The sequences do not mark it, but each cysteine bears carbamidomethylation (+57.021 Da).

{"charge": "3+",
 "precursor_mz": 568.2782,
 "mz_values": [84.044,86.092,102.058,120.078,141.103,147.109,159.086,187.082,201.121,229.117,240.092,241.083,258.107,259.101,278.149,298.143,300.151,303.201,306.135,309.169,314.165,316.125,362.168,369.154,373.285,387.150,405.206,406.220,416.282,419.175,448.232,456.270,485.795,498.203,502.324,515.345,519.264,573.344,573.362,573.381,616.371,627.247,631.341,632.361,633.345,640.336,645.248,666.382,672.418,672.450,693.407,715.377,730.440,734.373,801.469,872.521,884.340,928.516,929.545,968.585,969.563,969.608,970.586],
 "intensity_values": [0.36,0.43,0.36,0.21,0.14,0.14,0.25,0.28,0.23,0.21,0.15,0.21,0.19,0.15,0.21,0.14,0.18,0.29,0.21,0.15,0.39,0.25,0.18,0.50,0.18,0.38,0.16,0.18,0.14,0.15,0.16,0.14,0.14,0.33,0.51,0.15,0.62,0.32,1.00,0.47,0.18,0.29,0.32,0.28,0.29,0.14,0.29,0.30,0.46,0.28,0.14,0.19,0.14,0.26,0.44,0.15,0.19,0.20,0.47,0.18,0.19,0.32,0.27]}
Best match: EAWEEEQEVAELLK
Chance of being right: 0.99
Also possible: none
Modified residues: none | Monoisotopic mass: 1701.8097 Da | Precursor error: +1.8 ppm | Explained intensity: 33% | Protein: Tyrosine-protein kinase BAZ1B (BAZ1B, Q9UIG0) | Residues: 64-77 | Protein's organism: Homo sapiens | Measured neutral mass: 1701.813 Da
Peak assignments: 573.362 (y5) | 502.324 (y4) | 369.154 (b3-18) | 929.545 (y8) | 672.418 (y6) | 801.469 (y7) | 387.150 (int(EEQ)) | 84.044 (immonium E-18) | 498.203 (b4-18) | 645.248 (b5) | 627.247 (b5-18) | 884.340 (b7-18) | 373.285 (y3) | 456.270 (y8-18(2+))

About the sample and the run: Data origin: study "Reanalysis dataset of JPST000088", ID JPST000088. Sample species: Homo sapiens. Proteins were proteolysed with trypsin. MS instrument: TripleTOF 5600.